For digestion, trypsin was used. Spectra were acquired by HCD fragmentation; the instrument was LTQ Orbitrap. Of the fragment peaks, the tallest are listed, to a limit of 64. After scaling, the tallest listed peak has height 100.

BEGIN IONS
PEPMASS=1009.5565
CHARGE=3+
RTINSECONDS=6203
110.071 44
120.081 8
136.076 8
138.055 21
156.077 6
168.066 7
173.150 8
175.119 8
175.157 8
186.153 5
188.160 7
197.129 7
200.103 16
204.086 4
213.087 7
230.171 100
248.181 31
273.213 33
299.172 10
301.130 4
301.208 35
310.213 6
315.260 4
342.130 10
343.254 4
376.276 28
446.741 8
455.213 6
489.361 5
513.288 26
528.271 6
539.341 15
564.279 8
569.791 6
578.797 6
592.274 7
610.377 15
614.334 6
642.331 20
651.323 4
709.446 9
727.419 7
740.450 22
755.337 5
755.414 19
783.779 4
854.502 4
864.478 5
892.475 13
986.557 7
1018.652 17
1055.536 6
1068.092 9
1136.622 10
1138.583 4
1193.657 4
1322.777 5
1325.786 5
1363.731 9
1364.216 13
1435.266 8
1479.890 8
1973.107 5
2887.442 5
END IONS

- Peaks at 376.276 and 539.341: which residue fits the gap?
  The separation is 163.065, consistent with tyrosine (Y) at residue mass 163.063.

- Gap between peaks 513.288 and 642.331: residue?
  The gap equals 129.043 and corresponds to glutamate (E), which has a residue mass of 129.043.

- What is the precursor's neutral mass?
  M = (m/z − 1.00728) × 3 = 3025.648 Da.

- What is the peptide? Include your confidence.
  * (+229.16)-APDELHYTYLDTFGRPVIVAYK(+229.16), 0.99

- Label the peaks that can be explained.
  y1 (376.276), y2 (539.341), y3 (610.377), y4 (709.446), y7 (1018.652), y11 (1479.890), y11^2+ (740.450), y13^2+ (854.502), y15^2+ (986.557), y16^2+ (1068.092), y17^2+ (1136.622), y21^2+ (1363.731), b1 (301.208), b3 (513.288), b4 (642.331), b5 (755.414), b6 (892.475), b6^2+ (446.741), b7 (1055.536), b7^2+ (528.271), b8^2+ (578.797), b8-H2O (1138.583), b8-H2O^2+ (569.791), b9-H2O^2+ (651.323), a1 (273.213), a4 (614.334), a5 (727.419), a6 (864.478), internal-PV (197.129), internal-PD (213.087), internal-HY (301.130), internal-PVI (310.213), internal-PDE (342.130), internal-PDEL (455.213), internal-PDELH (592.274), internal-PDELHY (755.337), imm(H) (110.071), imm(F) (120.081), imm(Y) (136.076), tag ion (230.171)

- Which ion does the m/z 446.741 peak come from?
  m/z 446.741 is due to b6^2+, that is, the first 6 residues (APDELH), charge 2+.

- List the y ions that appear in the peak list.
  y1, y2, y3, y4, y7, y11, y13, y15, y16, y17 and y21.

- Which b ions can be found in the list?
  b1, b3, b4, b5, b6, b7 and b8.

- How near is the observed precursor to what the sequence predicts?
  +5.2 ppm, based on a calculated m/z of 1009.5512.